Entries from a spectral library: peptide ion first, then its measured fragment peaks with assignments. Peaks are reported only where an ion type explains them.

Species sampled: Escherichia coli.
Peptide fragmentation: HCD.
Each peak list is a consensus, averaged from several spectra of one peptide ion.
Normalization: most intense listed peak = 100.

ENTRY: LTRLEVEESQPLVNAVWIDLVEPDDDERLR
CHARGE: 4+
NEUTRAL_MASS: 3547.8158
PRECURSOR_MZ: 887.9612
#	Mass	Relative intensity %	label
1	259.092	9	internal EE
2	310.212	11	internal PLV
3	485.763	14	b8 2+
4	495.293	13	internal PLVNA
5	508.244	11	y8 2+
6	520.274	10	b9-H2O 2+
7	529.281	11	b9 2+
8	573.349	17	y4
9	584.308	12	b10-H2O 2+
10	593.307	9	b10 2+
11	613.369	22	b5
12	641.834	9	b11 2+
13	678.843	30	y11 2+
14	688.376	16	y5
15	712.437	32	b6
16	736.355	18	y12 2+
17	788.745	19	y20 3+
18	792.898	23	y13 2+
19	803.403	16	y6
20	840.449	13	b15 2+
21	841.480	50	b7
22	885.938	69	y14 2+
23	935.473	45	y15 2+
24	970.523	49	b8
25	970.991	26	y16 2+
26	971.507	46	y16 2+ iso1
27	998.456	10	y8-NH3
28	1015.483	22	y8
29	1028.013	82	y17 2+
30	1057.560	26	b9
31	1077.547	61	y18 2+
32	1134.094	18	y19 2+
33	1157.618	27	a10
34	1167.597	11	b10-H2O
35	1174.102	13	y20-NH3 2+
36	1185.612	100	b10
37	1356.676	15	y11
ID confidence: confident, 99%

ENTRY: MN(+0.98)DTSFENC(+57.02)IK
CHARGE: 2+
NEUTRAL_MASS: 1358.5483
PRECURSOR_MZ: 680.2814
#	Mass	Relative intensity %	label
1	102.055	4	Imm-E
2	104.053	100	Imm-M
3	120.081	12	Imm-F
4	129.102	13	y1-H2O
5	130.086	9	y1-NH3
6	147.113	21	y1
7	189.087	5	internal TS
8	231.061	8	internal N(+0.98)D
9	247.074	9	b2
10	260.197	8	y2
11	314.097	5	internal N(+0.98)DT-H2O
12	332.109	5	internal N(+0.98)DT
13	362.101	14	b3
14	420.228	12	y3
15	534.270	14	y4
16	663.314	16	y5
17	810.383	20	y6
18	811.377	11	y6 iso1
19	897.410	26	y7
20	998.461	21	y8
21	999.451	12	y8 iso1
22	1113.483	9	y9
23	1228.515	30	y10
ID confidence: confident, 99%

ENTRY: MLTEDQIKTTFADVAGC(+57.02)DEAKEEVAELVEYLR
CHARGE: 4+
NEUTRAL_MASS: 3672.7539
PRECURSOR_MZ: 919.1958
#	Mass	Relative intensity %	label
1	451.271	43	y3
2	474.182	18	internal TEDQ
3	580.311	74	y4
4	581.305	24	b10 2+
5	679.375	100	y5
6	792.455	67	y6
7	813.375	19	b7-H2O
8	831.401	29	b7
9	921.500	62	y7
10	922.492	28	y7 iso1
11	992.540	96	y8
12	1005.463	65	y17 2+
13	1040.972	60	y18 2+
14	1090.506	27	y19 2+
15	1148.034	21	y20 2+
16	1148.524	37	y20 2+ iso1
17	1161.556	18	b10
18	1220.627	39	y10
19	1349.692	66	y11
20	1477.734	31	y12
21	1494.669	32	b13
22	1548.817	22	y13
ID confidence: confident, 99%